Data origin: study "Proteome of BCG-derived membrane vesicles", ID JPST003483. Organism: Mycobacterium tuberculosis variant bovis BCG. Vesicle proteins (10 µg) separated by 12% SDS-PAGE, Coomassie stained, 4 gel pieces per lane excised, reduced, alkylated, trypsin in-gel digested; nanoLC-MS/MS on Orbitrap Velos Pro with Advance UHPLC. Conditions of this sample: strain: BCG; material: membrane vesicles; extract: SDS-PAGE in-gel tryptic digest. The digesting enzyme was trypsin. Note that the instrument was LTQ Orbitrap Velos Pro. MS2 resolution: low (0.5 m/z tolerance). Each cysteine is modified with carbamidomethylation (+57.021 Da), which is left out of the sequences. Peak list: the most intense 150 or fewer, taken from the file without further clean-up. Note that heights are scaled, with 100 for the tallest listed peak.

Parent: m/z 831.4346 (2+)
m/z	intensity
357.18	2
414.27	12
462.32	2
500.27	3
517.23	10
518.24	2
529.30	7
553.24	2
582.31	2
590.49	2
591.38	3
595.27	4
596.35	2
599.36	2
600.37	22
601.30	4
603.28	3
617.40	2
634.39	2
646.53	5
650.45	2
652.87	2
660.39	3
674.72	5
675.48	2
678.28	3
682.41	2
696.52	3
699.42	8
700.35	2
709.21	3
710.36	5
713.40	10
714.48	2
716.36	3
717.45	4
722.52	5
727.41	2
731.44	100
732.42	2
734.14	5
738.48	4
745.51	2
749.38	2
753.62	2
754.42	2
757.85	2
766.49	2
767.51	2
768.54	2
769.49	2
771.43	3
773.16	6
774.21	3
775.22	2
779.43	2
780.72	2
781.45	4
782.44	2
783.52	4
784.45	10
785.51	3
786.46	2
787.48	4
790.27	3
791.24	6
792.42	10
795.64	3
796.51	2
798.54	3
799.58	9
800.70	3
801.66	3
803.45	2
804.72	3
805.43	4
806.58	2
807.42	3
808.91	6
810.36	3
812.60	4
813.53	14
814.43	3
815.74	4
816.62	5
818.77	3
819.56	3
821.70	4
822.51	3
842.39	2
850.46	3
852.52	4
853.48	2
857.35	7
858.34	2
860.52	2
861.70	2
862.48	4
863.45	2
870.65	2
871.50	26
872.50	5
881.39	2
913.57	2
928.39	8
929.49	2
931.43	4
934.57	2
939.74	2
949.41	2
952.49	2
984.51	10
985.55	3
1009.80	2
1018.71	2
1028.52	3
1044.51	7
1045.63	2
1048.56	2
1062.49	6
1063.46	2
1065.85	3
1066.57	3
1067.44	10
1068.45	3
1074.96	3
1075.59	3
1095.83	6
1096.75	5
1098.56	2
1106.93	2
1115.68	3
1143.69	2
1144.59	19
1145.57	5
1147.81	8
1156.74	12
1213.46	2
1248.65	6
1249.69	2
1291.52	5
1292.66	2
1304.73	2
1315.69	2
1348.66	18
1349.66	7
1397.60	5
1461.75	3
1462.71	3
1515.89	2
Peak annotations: 414.27 -> y4+ | 500.27 -> b5-H2O+ | 529.30 -> y5+ | 600.37 -> y6+ | 601.30 -> y6+ iso1 | 678.28 -> b6+ | 713.40 -> y7+ | 714.48 -> y7+ iso1 | 731.44 -> y14++ | 784.45 -> y8+ | 785.51 -> y8+ iso1 | 871.50 -> y9+ | 872.50 -> y9+ iso1 | 931.43 -> b9-H2O+ | 949.41 -> b9+ | 984.51 -> y10+ | 985.55 -> y10+ iso1 | 1044.51 -> b10-H2O+ | 1045.63 -> b10-H2O+ iso1 | 1062.49 -> b10+ | 1063.46 -> b10+ iso1 | 1144.59 -> y11+ | 1145.57 -> y11+ iso1 | 1248.65 -> b12+ | 1249.69 -> b12+ iso1 | 1348.66 -> y13+ | 1349.66 -> y13+ iso1 | 1461.75 -> y14+ | 1462.71 -> y14+ iso1
Peptide candidates: {"TVLGM(ox)CLSAIAN(deam)GPIK": "firm, 99%"}
Modifications: oxidation on M5 and deamidation on N12; Theoretical neutral mass: 1660.8528 Da; Mass error: +1.1 ppm; Matched intensity: 43%; Bond coverage: 10 of 15; Source protein: Probable biotin-dependent acyl-coenzyme A carboxylase beta2 subunit (accD2, O86318); Precursor neutral mass: 1660.855 Da; Residues the ladder does not order: T1-V2, G4-M5, G13-K16